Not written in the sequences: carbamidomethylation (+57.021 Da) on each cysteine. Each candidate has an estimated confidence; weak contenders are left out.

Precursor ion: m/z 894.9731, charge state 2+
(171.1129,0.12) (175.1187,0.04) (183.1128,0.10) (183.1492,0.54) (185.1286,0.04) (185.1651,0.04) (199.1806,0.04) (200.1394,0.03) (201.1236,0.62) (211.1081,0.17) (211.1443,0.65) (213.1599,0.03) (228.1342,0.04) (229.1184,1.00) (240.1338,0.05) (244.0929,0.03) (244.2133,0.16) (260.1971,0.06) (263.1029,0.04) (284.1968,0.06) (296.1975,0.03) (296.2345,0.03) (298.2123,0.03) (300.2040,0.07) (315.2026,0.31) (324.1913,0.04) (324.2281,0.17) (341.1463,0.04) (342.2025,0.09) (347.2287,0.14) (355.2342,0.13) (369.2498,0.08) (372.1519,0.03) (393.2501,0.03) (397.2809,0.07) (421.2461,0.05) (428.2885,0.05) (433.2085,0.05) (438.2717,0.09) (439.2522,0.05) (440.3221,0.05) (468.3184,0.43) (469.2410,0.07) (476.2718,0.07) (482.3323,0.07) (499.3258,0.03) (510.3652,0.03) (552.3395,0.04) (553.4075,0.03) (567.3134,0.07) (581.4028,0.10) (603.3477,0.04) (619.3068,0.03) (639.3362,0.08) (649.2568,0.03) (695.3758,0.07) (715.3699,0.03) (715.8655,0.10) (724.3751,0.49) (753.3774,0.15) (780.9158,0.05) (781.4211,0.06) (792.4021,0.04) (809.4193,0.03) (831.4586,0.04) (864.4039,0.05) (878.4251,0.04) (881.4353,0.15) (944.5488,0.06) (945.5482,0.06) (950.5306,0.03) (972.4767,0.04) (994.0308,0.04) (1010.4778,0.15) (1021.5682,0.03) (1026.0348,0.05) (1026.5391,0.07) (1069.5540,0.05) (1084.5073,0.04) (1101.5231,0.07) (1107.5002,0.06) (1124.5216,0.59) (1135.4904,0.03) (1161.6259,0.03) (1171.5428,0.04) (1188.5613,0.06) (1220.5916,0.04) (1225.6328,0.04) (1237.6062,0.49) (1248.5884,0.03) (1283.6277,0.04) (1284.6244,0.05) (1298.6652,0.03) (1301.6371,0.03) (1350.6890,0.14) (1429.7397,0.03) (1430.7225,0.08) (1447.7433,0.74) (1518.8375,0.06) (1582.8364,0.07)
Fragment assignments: 183.15 [internal-IP-CO] | 185.17 [internal-VI-CO] | 200.14 [internal-IN-CO] | 201.12 [a2+] | 211.11 [b2-H2O+] | 211.14 [internal-IP] | 213.16 [internal-VI] | 228.13 [internal-IN] | 229.12 [b2+] | 244.09 [internal-NE] | 260.20 [y2+] | 324.19 [b3-H2O+] | 324.23 [internal-IPL] | 342.20 [b3+] | 347.23 [y3+] | 372.15 [internal-NEQ] | 421.25 [b4-H2O+] | 438.27 [internal-PLIN] | 439.25 [b4+] | 476.27 [y4+] | 552.34 [b5+] | 567.31 [internal-PLINE] | 619.31 [y10++] | 639.34 [y5+] | 695.38 [internal-PLINEQ] | 715.37 [y12-H2O++] | 715.87 [y12-NH3++] | 724.38 [y12++] | 753.38 [y6+] | 780.92 [y13++] | 781.42 [y13++ isotope] | 864.40 [y7-NH3+] | 881.44 [y7+] | 1010.48 [y8+] | 1107.50 [y9-NH3+] | 1124.52 [y9+] | 1237.61 [y10+] | 1350.69 [y11+] | 1429.74 [y12-H2O+] | 1430.72 [y12-NH3+] | 1447.74 [y12+]
Matches:
1. EVIPLINEQNYESIK (99%)
Molecular formula: C80H129N19O27
Precursor mass error: +0.6 ppm
Backbone bonds with an ion: 12 of 14
From protein: Isopentenyl phosphate kinase (EHI_178490, C4LUR5)
Protein's organism: Entamoeba histolytica
Measured neutral mass: 1787.932 Da

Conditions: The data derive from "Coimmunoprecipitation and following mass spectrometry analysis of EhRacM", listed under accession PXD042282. Taxonomy: Entamoeba histolytica HM-1:IMSS. Experimental condition: strain: HM-1:IMSS; material: trophozoites; genotype: HA-EhRacM overexpression; treatment: DSP crosslinking; medium: BIS medium; extract: anti-HA co-immunoprecipitation eluate. Digested with trypsin. The instrument in this experiment was Orbitrap Fusion Lumos.